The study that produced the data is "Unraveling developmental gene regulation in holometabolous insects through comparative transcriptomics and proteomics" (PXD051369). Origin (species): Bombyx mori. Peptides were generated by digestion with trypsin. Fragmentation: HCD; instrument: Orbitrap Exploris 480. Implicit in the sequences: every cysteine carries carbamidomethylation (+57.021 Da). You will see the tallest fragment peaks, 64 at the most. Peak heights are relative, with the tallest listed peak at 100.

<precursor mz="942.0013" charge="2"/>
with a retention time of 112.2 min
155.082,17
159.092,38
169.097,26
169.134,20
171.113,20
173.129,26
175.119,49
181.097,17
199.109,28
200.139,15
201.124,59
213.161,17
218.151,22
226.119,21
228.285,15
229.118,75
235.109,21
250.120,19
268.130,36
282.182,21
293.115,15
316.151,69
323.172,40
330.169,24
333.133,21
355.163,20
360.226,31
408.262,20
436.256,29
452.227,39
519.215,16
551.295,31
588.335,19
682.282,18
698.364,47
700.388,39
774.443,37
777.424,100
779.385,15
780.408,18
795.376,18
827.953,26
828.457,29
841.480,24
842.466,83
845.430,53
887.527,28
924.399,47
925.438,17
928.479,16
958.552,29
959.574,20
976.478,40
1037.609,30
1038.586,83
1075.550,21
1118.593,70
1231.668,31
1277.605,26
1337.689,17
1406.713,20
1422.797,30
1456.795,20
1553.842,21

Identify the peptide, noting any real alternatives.
VETPGPALCALSVLDAAAK - 99%

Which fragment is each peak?
y2 +AK at 218.15; y4 +AA at 360.23; y6 +LD at 588.34; y8 +SV at 774.44; y9 +L at 887.53; y10 +A at 958.55; y11 +C at 1118.59; y12 +L at 1231.67; y14++ +PA at 700.39; y15 +G at 1456.80; y16 +P at 1553.84; y16++ at 777.42; y17++ +T at 827.95; b2 +VE at 229.12; b3 +T at 330.17; b9 at 925.44; y2-H2O at 200.14; a2 at 201.12; internal-GPA at 226.12; internal-PAL at 282.18; internal-PGPA at 323.17; internal-PGPAL at 436.26; y17++ M+1 at 828.46